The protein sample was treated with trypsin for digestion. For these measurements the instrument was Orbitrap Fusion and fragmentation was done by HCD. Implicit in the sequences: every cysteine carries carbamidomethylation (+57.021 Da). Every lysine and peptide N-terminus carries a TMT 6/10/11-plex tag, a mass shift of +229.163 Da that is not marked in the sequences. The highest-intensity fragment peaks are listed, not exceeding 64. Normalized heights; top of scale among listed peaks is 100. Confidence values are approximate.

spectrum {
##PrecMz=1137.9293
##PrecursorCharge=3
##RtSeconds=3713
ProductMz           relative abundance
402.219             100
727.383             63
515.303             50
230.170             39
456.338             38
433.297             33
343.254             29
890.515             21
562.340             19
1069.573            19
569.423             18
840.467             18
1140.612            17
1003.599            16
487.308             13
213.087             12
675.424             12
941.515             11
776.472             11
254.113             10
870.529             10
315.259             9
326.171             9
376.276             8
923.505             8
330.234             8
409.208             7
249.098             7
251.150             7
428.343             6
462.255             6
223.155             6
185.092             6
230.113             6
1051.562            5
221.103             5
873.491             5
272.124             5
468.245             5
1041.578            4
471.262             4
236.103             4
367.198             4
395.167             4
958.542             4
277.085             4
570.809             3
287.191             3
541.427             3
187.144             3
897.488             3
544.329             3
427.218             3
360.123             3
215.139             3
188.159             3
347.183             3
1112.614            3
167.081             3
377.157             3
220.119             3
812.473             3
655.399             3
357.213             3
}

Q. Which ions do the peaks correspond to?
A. {"376.276": "y(1)", "433.297": "y(2)", "562.340": "y(3)", "675.424": "y(4)", "776.472": "y(5)", "890.515": "y(6)", "1003.599": "y(7)", "287.191": "b(1)", "402.219": "b(2)", "515.303": "b(3)", "727.383": "b(5)", "840.467": "b(6)", "941.515": "b(7)", "1069.573": "b(8)", "1140.612": "b(9)", "544.329": "y(3)-H2O", "873.491": "y(6)-NH3", "923.505": "b(7)-H2O", "1051.562": "b(8)-H2O", "487.308": "a(3)", "812.473": "a(6)", "1041.578": "a(8)", "1112.614": "a(9)", "167.081": "int. PS-H2O", "185.092": "int. PS", "187.144": "int. LT-CO", "213.087": "int. PD", "215.139": "int. LT", "223.155": "int. HL-CO", "230.113": "int. TQ", "251.150": "int. HL", "254.113": "int. PSS-H2O", "272.124": "int. PSS", "277.085": "int. M[Oxidation]E", "326.171": "int. DIP", "377.157": "int. EQH-H2O", "395.167": "int. EQH", "427.218": "int. PDLT", "230.170": "whole tag"}

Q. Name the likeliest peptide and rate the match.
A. GDIPDLTQAPSSLM[Oxidation]ETLEQHLNTLEGK - 99%

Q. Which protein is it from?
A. Clathrin coat assembly protein AP180 (Snap91, Q05140), residues 262 to 288.

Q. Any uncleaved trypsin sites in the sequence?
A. Zero missed sites.